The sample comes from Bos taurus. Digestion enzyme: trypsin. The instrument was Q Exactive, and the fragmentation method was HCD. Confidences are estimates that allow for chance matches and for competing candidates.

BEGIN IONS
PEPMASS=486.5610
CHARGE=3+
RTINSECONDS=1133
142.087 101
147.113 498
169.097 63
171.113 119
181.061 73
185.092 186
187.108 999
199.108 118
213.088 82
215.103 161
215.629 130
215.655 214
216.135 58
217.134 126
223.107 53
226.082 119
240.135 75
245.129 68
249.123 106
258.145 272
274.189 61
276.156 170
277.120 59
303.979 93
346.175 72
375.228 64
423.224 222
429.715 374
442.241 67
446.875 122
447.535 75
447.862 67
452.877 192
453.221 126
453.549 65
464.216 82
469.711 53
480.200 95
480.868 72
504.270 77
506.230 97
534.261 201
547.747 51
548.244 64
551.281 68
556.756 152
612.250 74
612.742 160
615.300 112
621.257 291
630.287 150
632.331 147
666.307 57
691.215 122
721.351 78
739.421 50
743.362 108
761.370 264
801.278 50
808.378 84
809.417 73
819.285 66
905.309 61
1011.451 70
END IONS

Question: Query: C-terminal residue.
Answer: Lysine, K.

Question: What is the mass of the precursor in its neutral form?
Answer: Evaluating 3 × (m/z − 1.00728) gives 1456.661 Da.

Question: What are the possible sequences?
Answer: TPFTSTDEHAHSK
Reliability: very strong

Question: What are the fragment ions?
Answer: 147.113 y1; 171.113 a2; 199.108 b2; 216.135 y2-H2O; 346.175 b3; 442.241 y4; 452.877 y12+++; 506.230 y9++; 534.261 b5; 547.747 y10-H2O++; 548.244 y10-NH3++; 556.756 y10++; 630.287 y11++; 1011.451 y9